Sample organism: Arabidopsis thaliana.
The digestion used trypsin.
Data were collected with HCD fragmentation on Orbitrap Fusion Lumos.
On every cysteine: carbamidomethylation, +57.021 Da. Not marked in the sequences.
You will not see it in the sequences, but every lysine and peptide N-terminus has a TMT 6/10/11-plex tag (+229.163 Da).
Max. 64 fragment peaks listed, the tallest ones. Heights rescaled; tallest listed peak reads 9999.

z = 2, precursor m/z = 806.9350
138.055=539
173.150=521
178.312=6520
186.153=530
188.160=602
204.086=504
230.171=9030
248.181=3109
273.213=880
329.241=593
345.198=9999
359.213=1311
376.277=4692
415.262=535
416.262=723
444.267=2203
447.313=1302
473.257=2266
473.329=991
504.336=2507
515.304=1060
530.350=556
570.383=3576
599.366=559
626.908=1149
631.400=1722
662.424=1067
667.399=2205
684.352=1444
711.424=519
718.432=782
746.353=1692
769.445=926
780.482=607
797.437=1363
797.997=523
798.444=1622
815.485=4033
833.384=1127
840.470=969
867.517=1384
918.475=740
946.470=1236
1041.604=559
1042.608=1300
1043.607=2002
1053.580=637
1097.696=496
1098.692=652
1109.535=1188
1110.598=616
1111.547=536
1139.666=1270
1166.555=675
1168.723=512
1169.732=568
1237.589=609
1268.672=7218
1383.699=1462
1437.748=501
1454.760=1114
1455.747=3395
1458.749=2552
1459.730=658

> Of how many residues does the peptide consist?
12 amino acid residues.

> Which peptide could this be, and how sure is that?
N[Deamidated]GTGGESIYGAK [99%]

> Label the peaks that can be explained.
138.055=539 [none]
173.150=521 [none]
178.312=6520 [none]
186.153=530 [none]
188.160=602 [none]
204.086=504 [none]
230.171=9030 [intact tag]
248.181=3109 [none]
273.213=880 [none]
329.241=593 [none]
345.198=9999 [b1+]
359.213=1311 [none]
376.277=4692 [y1+]
415.262=535 [none]
416.262=723 [none]
444.267=2203 [none]
447.313=1302 [y2+]
473.257=2266 [none]
473.329=991 [none]
504.336=2507 [y3+]
515.304=1060 [none]
530.350=556 [none]
570.383=3576 [none]
599.366=559 [none]
626.908=1149 [none]
631.400=1722 [none]
662.424=1067 [none]
667.399=2205 [y4+]
684.352=1444 [none]
711.424=519 [none]
718.432=782 [none]
746.353=1692 [b6+]
769.445=926 [none]
780.482=607 [y5+]
797.437=1363 [none]
797.997=523 [none]
798.444=1622 [none]
815.485=4033 [none]
833.384=1127 [b7+]
840.470=969 [none]
867.517=1384 [y6+]
918.475=740 [a8+]
946.470=1236 [b8+]
1041.604=559 [none]
1042.608=1300 [none]
1043.607=2002 [none]
1053.580=637 [y8+]
1097.696=496 [none]
1098.692=652 [none]
1109.535=1188 [b9+]
1110.598=616 [y9+]
1111.547=536 [none]
1139.666=1270 [none]
1166.555=675 [b10+]
1168.723=512 [none]
1169.732=568 [none]
1237.589=609 [b11+]
1268.672=7218 [y11+]
1383.699=1462 [none]
1437.748=501 [none]
1454.760=1114 [none]
1455.747=3395 [none]
1458.749=2552 [none]
1459.730=658 [none]

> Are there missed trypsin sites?
Missed sites: 0.

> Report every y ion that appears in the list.
y1, y2, y3, y4, y5, y6, y8, y9 and y11.

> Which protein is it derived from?
Peptidyl-prolyl cis-trans isomerase CYP19-2 (CYP19-2, Q9SKQ0), residues 79 to 90; it is shared, with other genes numbering 2.

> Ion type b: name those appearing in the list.
b1, b6, b7, b8, b9, b10 and b11.